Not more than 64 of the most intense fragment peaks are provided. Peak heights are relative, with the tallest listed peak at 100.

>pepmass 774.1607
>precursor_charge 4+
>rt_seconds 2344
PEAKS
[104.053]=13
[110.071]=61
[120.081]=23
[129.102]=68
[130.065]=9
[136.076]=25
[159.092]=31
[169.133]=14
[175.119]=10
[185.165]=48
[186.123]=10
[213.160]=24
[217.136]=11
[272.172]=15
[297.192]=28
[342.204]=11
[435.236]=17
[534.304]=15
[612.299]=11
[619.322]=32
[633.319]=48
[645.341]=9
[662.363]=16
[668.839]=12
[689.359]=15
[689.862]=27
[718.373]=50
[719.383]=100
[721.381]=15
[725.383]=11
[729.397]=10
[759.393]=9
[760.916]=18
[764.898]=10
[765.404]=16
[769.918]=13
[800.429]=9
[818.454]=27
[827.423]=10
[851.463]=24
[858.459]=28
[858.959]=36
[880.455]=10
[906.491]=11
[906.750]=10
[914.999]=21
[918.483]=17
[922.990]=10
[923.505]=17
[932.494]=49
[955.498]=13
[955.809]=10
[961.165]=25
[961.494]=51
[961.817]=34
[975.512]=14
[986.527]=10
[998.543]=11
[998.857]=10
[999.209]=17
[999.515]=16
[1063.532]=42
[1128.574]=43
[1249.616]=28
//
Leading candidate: VLELEDRVCAHLGIPAKWMNVGQVYPR
Confidence in the match: 0.99
Elemental formula: C139H221N39O37S2; Theoretical neutral mass: 3092.6052 Da; Mass error: +2.7 ppm; Bonds covered: 19 of 26; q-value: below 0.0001; Observed mass: 3092.614 Da
Fragment annotation: y(1) at 175.119; y(2) at 272.172; y(3) at 435.236; y(4) at 534.304; y(5) at 662.363; y(6) at 719.383; y(7) at 818.454; y(8) at 932.494; y(9) at 1063.532; y(10) at 1249.616; y(11)^2 at 689.359; y(15)^2 at 858.459; y(16)^2 at 914.999; y(23)^3 at 880.455; y(25)^3 at 961.165; y(26)^3 at 998.857; b(2) at 213.160; b(3) at 342.204; b(10) at 1128.574; b(11)^2 at 633.319; b(12)^2 at 689.862; b(13)^2 at 718.373; b(16)^2 at 858.959; b(19)^3 at 721.381; b(20)^3 at 759.393; y(5)-17 at 645.341; y(13)-17^2 at 764.898; y(16)-17^2 at 906.491; a(2) at 185.165; internal PAK at 297.192; immonium M at 104.053; immonium H at 110.071; immonium Y at 136.076; immonium W at 159.092; y(13)-17^2+i at 765.404; y(25)^3+i at 961.494

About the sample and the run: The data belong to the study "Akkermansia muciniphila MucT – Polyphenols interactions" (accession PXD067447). Taxonomy: Akkermansia muciniphila ATCC BAA-835. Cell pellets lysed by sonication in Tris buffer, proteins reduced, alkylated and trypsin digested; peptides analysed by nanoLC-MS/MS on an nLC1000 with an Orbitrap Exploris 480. The sample: strain: MucT (ATCC BAA-835); material: cells; medium: basal medium; treatment: vehicle control; time: 21 h. The digest was prepared with trypsin. Instrument: Orbitrap Exploris 480 (fragmentation by HCD).